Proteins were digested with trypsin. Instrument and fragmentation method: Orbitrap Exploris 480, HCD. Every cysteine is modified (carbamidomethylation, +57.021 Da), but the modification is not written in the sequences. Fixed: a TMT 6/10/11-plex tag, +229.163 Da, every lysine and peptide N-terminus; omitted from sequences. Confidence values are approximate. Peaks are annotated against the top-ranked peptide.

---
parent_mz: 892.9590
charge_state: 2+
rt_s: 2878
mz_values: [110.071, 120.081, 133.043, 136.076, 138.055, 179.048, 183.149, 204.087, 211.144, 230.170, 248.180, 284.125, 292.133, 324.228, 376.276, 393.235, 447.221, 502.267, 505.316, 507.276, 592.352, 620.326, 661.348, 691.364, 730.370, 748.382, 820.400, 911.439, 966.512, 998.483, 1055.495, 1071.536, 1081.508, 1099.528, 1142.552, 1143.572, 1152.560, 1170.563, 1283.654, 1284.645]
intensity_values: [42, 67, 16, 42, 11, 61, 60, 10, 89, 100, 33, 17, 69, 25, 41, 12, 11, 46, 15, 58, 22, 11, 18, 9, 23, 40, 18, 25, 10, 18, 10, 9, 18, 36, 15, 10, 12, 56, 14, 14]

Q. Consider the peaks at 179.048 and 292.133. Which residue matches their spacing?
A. Taking the difference yields 113.085, in agreement with leucine or isoleucine (L/I), residue mass 113.084.

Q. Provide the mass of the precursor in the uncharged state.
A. The value is 1783.903 Da, the product of (m/z − 1.00728) and 2.

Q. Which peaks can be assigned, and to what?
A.
y1 +C	179.048
y2 +L	292.133
y4 +PL	502.267
b1 +Y	393.235
b2 +N	507.276
b4 +PG	661.348
b5 +S	748.382
b6 +Y	911.439
b7 +S	998.483
b8 +T	1099.528
b9 +A	1170.563
b10 +I	1283.654
b5-H2O	730.370
b8-H2O	1081.508
b9-H2O	1152.560
a8	1071.536
int IP-CO	183.149
int IP	211.144
int IPL	324.228
imm C(cam)	133.043
imm Y	136.076
tag ion	230.170

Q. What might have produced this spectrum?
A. YNPGSYSTAIPLLC
Confidence: 0.99
Runners-up: none

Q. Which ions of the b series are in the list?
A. b1, b2, b4, b5, b6, b7, b8, b9 and b10.